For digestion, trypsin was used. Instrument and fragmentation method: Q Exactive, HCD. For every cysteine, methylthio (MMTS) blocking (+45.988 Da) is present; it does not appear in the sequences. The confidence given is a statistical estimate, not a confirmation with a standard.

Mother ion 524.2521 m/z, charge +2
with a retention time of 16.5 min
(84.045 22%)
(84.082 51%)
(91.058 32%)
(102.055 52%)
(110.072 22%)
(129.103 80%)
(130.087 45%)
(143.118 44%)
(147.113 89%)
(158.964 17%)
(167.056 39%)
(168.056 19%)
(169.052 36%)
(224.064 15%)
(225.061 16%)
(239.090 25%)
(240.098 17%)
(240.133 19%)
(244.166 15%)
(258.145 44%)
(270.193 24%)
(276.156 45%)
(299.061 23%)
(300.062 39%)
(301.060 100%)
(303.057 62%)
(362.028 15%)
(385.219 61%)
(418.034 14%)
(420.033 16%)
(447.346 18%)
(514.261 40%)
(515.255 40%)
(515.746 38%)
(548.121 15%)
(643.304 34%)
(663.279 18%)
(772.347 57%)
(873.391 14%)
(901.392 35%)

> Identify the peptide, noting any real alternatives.
EKEQQEEK
How sure: almost certain
Close rivals: none close

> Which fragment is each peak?
immonium E-H2O: 84.045
immonium K-NH3: 84.082
a1: 102.055
y1-H2O: 129.103
y1-NH3: 130.087
y1: 147.113
b2-H2O: 240.133
b2: 258.145
y2: 276.156
internal KEQQ: 514.261
b5: 643.304
b6: 772.347
a7: 873.391
b7: 901.392

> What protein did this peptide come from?
S-adenosyl-L-methionine-dependent tRNA 4-demethylwyosine synthase TYW1B (TYW1B, Q6NUM6), residues 284 to 291; it is shared, with other genes numbering 1.

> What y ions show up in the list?
y1 and y2.